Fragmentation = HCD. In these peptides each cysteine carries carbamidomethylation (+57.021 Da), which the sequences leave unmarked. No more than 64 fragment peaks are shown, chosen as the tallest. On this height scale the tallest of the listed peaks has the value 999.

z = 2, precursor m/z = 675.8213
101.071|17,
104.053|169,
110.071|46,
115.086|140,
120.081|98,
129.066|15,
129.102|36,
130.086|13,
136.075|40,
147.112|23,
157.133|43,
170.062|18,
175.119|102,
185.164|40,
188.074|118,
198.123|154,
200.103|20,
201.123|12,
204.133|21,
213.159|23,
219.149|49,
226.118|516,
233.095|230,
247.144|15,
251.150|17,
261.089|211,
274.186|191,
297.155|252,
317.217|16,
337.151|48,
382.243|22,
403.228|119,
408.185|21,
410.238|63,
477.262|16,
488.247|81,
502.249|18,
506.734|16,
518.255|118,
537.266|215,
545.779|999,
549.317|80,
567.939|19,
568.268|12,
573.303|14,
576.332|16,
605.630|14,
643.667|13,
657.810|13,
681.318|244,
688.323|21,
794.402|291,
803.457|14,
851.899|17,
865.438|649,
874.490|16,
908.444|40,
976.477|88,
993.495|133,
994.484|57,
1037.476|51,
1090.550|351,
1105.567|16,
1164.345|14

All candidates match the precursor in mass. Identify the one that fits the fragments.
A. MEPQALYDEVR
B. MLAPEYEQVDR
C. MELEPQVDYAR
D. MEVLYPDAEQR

Answer: A
Matches among the b and y ions: 11 for A, 1 for B, 4 for C and 4 for D.

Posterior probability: 0.99
Annotation:
y1	175.119
y2	274.186
y3	403.228
y4	518.255
y5	681.318
y6	794.402
y7	865.438
y8	993.495
y9	1090.550
y9 2+	545.779
b2	261.089
y8-NH3	976.477
y8-H2O 2+	488.247
y9-NH3 2+	537.266
a2	233.095
int. PQ-CO	198.123
int. QA	200.103
int. PQ	226.118
int. PQA	297.155
int. PQAL	410.238
int. PQALY	573.303
int. PQALYD	688.323
immonium Q	101.071
immonium M	104.053
immonium Y	136.075